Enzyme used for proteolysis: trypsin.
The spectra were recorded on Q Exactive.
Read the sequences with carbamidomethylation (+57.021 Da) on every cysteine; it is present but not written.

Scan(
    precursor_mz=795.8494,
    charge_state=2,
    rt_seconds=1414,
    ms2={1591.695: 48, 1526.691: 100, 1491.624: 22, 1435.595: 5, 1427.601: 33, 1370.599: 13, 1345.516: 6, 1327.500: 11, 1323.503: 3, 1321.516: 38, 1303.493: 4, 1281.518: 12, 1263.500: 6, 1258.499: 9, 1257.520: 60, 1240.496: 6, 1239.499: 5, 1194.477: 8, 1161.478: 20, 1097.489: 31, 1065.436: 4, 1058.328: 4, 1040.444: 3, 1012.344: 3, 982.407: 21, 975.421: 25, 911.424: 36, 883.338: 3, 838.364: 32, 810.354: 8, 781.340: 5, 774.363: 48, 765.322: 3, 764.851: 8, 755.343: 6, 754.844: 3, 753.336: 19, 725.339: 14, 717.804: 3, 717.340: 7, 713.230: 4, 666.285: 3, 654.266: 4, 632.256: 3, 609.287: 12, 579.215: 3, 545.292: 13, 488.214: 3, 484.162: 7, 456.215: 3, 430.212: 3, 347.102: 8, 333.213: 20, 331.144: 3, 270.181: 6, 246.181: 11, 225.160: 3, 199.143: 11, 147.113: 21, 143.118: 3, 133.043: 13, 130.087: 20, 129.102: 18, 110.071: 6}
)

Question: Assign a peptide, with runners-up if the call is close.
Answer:
#1 VGICGEHGGDM(+15.99)ESVK | 99%

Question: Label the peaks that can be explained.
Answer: {"immonium H": 110.071, "a2": 129.102, "y1-NH3": 130.087, "immonium C(cam)": 133.043, "y1": 147.113, "y2": 246.181, "b3": 270.181, "internal-GIC": 331.144, "y3": 333.213, "internal-CGE": 347.102, "b4": 430.212, "y9-CH4SO++": 456.215, "internal-CGEH": 484.162, "y9++": 488.214, "y5-CH4SO": 545.292, "y5": 609.287, "y7-CH4SO": 717.340, "y13++": 717.804, "a7": 725.339, "b7": 753.336, "y8-CH4SO": 774.363, "y7": 781.340, "b8": 810.354, "y8": 838.364, "y9-CH4SO": 911.424, "y9": 975.421, "b10": 982.407, "b11-CH4SO": 1065.436, "y11-CH4SO": 1097.489, "y11": 1161.478, "y12-CH4SO": 1257.520, "b13-CH4SO": 1281.518, "y12": 1321.516, "b13-H2O": 1327.500, "b13": 1345.516, "y13-CH4SO": 1370.599, "y14": 1491.624}

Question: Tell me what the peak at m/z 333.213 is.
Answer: What appears at m/z 333.213 is y3, namely the last 3 residues (SVK), charge 1+.

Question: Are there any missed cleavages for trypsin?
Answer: None.

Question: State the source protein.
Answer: Pyruvate, phosphate dikinase (ppdK, A0A0B7GVS2, Treponema phagedenis), residues 848 to 862.